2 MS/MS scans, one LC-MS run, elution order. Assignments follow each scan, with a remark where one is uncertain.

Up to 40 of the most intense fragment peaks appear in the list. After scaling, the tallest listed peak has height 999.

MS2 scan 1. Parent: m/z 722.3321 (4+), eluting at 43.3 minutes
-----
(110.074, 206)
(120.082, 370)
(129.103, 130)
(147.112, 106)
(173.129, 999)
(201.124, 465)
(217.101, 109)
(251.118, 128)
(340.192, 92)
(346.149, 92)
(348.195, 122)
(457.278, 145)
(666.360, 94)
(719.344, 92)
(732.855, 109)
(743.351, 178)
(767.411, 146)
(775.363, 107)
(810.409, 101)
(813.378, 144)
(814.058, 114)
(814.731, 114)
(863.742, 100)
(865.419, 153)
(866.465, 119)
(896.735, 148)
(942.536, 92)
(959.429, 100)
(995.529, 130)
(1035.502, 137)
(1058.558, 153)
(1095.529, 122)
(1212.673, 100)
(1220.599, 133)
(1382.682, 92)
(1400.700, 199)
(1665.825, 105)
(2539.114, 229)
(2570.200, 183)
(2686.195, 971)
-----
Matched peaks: 147.112 (y_1 +K) | 457.278 (y_5) | 942.536 (y_9) | 732.855 (y_13++) | 865.419 (y_16++ +HGA) | 2539.114 (y_23) | 2686.195 (y_24 +F) | 201.124 (b_2 +TV) | 348.195 (b_3 +F) | 129.103 (y_1-H2O) | 1665.825 (y_16-CH4SO) | 173.129 (a_2) | 110.074 (immonium H) | 120.082 (immonium F)
Call: TVFSESS(ph)PELHGAPM(ox)YDSERIPAAAK, low, 60%; TVFSES(ph)SPELHGAPM(ox)YDSERIPAAAK, very low, 20%; TVFS(ph)ESSPELHGAPM(ox)YDSERIPAAAK, very low, 10%

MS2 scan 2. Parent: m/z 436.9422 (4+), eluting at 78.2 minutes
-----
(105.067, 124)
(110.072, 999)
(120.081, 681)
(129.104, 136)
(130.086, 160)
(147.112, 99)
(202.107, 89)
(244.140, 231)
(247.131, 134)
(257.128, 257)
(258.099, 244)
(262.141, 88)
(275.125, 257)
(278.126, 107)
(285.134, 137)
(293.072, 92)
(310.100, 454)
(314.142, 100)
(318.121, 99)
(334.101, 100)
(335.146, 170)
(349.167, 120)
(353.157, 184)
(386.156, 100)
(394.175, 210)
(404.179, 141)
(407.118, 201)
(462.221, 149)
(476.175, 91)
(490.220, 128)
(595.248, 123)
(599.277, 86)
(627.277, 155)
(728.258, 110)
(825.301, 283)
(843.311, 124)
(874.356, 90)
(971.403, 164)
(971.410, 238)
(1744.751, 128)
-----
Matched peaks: nothing assigned
Call: no reliable match

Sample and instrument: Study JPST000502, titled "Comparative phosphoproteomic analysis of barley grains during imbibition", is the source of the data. Conditions of this sample: organism: Hordeum vulgare; strain: Golden Promise; material: embryo; extract: phosphopeptide enrichment (HAMMOC, titania). Proteins were cut into peptides with trypsin. The mass spectrometer was TripleTOF 5600.